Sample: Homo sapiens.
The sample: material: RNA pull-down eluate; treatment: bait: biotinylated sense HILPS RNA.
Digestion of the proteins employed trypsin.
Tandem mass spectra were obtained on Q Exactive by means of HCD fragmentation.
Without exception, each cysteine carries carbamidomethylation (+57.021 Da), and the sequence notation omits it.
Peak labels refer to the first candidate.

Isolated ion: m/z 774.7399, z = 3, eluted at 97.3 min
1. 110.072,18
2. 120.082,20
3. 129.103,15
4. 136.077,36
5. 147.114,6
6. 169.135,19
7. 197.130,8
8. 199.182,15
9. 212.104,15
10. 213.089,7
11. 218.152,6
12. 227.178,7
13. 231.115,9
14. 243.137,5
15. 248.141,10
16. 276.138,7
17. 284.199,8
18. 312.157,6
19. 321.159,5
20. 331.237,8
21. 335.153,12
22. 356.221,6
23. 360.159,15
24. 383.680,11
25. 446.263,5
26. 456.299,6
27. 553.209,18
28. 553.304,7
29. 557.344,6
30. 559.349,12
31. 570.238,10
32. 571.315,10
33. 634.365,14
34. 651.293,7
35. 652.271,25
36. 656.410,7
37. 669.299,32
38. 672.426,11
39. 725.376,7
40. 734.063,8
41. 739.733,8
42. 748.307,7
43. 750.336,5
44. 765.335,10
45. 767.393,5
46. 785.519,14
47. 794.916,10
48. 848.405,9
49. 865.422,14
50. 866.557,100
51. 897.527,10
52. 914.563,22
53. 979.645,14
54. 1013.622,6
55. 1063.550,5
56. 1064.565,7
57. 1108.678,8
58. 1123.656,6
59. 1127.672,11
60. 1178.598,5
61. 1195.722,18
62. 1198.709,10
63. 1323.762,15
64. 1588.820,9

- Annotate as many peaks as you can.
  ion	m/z
y1 +K	147.114
y2 +A	218.152
y3 +I	331.237
y4 +D	446.263
y5 +L	559.349
y6 +I	672.426
y7 +L	785.519
y8 +E	914.563
y9 +V	1013.622
y10 +N	1127.672
y11 +A	1198.709
y20(2+)	1063.550
b2 +PV	197.130
y1-18	129.103
y8-17	897.527
a2	169.135
internal PGG	212.104
internal ELI	356.221
imm(Y)	136.077

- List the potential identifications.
  PVPGGPNNNNYANVELILDIAK
How sure: almost certain, 98%